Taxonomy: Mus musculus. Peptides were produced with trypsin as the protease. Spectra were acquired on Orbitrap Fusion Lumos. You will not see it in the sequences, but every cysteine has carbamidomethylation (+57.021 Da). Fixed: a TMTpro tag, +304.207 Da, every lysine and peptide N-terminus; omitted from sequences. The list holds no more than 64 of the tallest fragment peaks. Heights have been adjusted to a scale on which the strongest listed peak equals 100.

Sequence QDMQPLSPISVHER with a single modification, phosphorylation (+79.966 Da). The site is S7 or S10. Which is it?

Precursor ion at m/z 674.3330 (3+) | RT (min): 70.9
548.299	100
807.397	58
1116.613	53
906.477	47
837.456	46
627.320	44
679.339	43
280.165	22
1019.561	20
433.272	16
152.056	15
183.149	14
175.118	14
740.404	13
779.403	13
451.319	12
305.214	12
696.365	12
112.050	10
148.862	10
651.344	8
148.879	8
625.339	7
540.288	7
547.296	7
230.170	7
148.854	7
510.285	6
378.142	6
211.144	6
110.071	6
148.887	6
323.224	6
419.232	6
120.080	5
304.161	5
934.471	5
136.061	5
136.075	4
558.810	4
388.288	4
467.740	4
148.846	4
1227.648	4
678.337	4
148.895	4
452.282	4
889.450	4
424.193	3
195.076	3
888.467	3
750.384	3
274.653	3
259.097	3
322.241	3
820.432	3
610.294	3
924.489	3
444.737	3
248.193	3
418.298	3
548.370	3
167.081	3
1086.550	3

Answer: S7 (QDMQPLS[Phospho]PISVHER). When tested against y(5) at 627.320, y(6) at 740.404 and y(7) at 837.456, the placement at S7 holds and the placement at S10 does not.

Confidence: 0.99
Matched peaks: imm(H) = 110.071 | y(1) = 175.118 | internal PL-CO = 183.149 | internal PL = 211.144 | y(2) = 304.161 | whole tag = 305.214 | internal PLS[Phospho] = 378.142 | y(7)²⁺ = 419.232 | y(3)-NH3 = 424.193 | b(1) = 433.272 | y(9)-H3PO4²⁺ = 510.285 | y(4) = 540.288 | b(2) = 548.299 | y(10)-H3PO4²⁺ = 558.810 | y(5)-NH3 = 610.294 | y(5) = 627.320 | a(3) = 651.344 | b(3) = 679.339 | y(6) = 740.404 | a(4) = 779.403 | b(4) = 807.397 | y(7)-NH3 = 820.432 | y(7) = 837.456 | y(8)-H3PO4 = 906.477 | y(9)-H3PO4 = 1019.561 | b(7)-H3PO4 = 1086.550 | y(10)-H3PO4 = 1116.613